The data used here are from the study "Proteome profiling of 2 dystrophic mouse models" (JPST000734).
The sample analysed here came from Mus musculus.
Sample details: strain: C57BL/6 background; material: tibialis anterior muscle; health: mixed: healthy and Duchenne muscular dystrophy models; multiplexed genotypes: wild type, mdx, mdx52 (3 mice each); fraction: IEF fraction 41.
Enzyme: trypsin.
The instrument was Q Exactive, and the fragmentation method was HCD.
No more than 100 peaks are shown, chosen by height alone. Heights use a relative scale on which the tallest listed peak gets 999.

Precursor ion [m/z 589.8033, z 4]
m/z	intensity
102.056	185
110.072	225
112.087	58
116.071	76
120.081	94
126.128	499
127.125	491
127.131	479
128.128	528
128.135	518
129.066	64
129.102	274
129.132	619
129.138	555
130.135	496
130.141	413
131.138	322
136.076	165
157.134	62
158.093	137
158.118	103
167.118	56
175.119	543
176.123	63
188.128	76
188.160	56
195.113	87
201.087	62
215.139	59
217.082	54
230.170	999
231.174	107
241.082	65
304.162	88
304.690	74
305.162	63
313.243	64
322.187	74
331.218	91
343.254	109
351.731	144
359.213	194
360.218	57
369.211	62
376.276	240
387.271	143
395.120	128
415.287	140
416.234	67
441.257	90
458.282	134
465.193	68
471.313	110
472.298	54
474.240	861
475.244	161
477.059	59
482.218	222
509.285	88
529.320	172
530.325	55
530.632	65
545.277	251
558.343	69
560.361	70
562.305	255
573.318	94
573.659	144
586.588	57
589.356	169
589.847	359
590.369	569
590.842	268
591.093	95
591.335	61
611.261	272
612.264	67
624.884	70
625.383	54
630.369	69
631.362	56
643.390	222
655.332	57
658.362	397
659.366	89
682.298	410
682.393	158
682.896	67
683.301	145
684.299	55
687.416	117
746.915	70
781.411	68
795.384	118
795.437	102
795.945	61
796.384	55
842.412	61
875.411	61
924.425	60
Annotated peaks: 102.06 a1 | 112.09 imm R-NH3 | 120.08 imm F | 126.13 tag reporter | 127.13 tag reporter | 127.13 tag reporter | 128.13 tag reporter | 128.14 tag reporter | 129.13 tag reporter | 129.14 tag reporter | 130.14 tag reporter | 130.14 tag reporter | 131.14 tag reporter | 158.09 y1-NH3 | 175.12 y1 | 176.12 y1 isotope | 217.08 a2 | 230.17 cleaved tag | 231.17 cleaved tag isotope | 322.19 y2 | 465.19 y3-NH3 | 482.22 y3 | 611.26 y4 | 612.26 y4 isotope | 631.36 int GK[TMT6plex]SE | 682.30 y5 | 683.30 y5 isotope | 684.30 y5 2nd isotope | 781.41 b10++ | 795.38 y6 | 796.38 y6 isotope | 842.41 y12++ | 924.43 y7
Peptide: EDAK[TMT6plex]GK[TMT6plex]SEEELAEC[Carbamidomethyl]FR
Est. probability: 0.99
Monoisotopic mass: 2355.1782 Da | Precursor mass error: +2.5 ppm | Matched intensity: 50% | From protein: Troponin C, skeletal muscle (Tnnc2, P20801) | Taxon: Mus musculus